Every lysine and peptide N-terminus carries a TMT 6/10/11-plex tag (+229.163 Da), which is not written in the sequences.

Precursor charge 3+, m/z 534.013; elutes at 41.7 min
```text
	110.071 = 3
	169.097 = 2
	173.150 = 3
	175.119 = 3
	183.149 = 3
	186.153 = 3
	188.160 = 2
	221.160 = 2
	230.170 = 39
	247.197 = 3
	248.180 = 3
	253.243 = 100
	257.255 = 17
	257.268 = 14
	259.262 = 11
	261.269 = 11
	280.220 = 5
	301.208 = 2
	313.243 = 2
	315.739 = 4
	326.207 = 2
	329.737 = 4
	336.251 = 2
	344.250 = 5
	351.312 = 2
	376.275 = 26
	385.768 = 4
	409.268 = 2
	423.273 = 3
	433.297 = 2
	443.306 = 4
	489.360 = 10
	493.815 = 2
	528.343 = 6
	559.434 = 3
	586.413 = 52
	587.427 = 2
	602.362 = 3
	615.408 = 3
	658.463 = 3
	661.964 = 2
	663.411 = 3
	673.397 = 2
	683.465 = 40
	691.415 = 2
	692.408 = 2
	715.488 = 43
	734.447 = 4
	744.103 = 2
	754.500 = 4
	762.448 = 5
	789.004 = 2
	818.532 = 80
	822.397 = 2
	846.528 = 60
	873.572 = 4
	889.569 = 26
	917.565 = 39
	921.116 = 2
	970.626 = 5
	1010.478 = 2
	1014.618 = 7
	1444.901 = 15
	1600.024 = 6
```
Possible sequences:
  KAGMAPPLK (confident, 99%)
Chemical formula: C65[13C]12H133N14[15N]3O16S
Explained intensity: 61%
Bond coverage: 8 of 8
From protein: Sucrose-phosphate synthase (KIW84_041248, A0A9D4X7K4)
Species: Pisum sativum
Precursor neutral mass: 1599.017 Da
Stretches of unproven order: none
Fragment matches:
internal-AP	169.10
tag ion	230.17
b2++	329.74
y1+	376.28
y2+	489.36
a1+	559.43
y3+	586.41
b1+	587.43
b2+	658.46
y4+	683.47
b3+	715.49
y5+	754.50
a4+	818.53
b4+	846.53
a5+	889.57
b5+	917.57
b6+	1014.62
precursor+	1600.02

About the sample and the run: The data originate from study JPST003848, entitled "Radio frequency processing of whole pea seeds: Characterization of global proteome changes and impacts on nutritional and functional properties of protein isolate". organism=Lathyrus oleraceus subsp. oleraceus. Conditions of this sample: material: seed protein isolate. Digestion: trypsin. Spectra were acquired on Q Exactive.